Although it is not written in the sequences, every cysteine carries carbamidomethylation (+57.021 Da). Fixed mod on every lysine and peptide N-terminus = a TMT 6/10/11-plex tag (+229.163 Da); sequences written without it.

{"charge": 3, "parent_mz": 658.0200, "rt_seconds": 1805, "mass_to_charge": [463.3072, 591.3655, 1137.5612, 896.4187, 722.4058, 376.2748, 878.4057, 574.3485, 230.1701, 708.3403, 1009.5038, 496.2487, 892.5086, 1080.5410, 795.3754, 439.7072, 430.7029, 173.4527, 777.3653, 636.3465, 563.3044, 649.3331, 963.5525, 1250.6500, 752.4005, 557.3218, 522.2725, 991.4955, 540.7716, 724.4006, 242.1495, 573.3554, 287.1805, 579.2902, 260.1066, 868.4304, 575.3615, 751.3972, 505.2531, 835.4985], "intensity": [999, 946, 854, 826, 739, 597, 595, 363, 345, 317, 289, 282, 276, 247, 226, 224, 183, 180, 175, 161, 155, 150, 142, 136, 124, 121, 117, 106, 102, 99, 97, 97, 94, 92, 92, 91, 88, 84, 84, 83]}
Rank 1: YEGESTLAGLMQSK
Probability correct: 0.99
Alternatives: n/a
PTMs: only the fixed ones
Monoisotopic mass: 1971.0389 Da
Precursor error: -0.4 ppm
Cleavages seen: 11 of 13
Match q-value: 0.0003
Residues whose order the peaks leave open: Y1-E2, G3-E4
Labelled peaks: 463.3072 is y2+, 591.3655 is y3+, 1137.5612 is b9+, 896.4187 is b6+, 722.4058 is y4+, 376.2748 is y1+, 878.4057 is b6-H2O+, 230.1701 is intact tag, 708.3403 is b4+, 1009.5038 is b7+, 892.5086 is y6+, 1080.5410 is b8+, 795.3754 is b5+, 777.3653 is b5-H2O+, 963.5525 is y7+, 1250.6500 is b10+, 522.2725 is b2+, 991.4955 is b7-H2O+, 242.1495 is internal-LAG, 573.3554 is y3-H2O+, 287.1805 is y3-H2O++, 260.1066 is internal-MQ

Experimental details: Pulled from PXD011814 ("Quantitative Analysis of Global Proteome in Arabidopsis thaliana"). In terms of species, the sample is from Arabidopsis thaliana. Quantitative proteomics of Arabidopsis thaliana seedlings comparing the gr1 mutant with wild type. Samples were TMT 6-plex labelled, pooled and fractionated by high pH reverse-phase HPLC, so each run is one fraction of the mixed sample. Proteolysis: trypsin. Acquired on Q Exactive with HCD.